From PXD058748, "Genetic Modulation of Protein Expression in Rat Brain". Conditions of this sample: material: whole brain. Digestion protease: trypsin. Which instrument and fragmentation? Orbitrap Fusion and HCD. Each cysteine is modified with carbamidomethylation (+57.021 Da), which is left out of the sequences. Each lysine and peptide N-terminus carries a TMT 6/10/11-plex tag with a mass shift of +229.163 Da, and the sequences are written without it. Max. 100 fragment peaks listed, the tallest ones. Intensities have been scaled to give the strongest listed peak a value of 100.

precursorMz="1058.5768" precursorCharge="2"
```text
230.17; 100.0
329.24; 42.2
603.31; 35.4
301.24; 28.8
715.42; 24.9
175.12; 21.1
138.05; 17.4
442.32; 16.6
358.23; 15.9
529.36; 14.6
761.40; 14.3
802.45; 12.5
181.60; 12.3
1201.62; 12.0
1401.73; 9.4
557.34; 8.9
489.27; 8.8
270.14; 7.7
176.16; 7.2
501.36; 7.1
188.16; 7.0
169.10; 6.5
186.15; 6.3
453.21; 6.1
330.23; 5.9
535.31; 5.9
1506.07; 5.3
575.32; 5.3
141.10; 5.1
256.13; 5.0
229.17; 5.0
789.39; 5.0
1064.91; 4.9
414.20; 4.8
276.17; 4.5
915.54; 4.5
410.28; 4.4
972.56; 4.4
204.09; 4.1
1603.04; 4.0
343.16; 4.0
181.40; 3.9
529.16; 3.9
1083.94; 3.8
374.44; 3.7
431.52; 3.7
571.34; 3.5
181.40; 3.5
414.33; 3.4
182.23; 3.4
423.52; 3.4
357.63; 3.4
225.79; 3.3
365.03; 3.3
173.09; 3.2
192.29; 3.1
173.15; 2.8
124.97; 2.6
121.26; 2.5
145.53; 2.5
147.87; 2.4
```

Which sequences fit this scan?
VLSADSLGPTSGASSPAITR
Match probability: 98%

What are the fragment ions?
175.12 is y1, 230.17 is tag ion, 256.13 is internal-GPT, 276.17 is y2, 301.24 is a1, 329.24 is b1, 343.16 is internal-GPTS, 414.20 is internal-PTSGA, 414.33 is a2, 442.32 is b2, 501.36 is a3, 529.36 is b3, 557.34 is y5, 715.42 is b5, 802.45 is b6, 915.54 is b7, 972.56 is b8, 1201.62 is y13, 1401.73 is y15

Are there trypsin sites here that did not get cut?
Zero.

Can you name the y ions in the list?
y1, y2, y5, y13 and y15.

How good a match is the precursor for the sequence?
Calc. m/z 1058.5760, error +0.8 ppm.

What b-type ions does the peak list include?
b1, b2, b3, b5, b6, b7 and b8.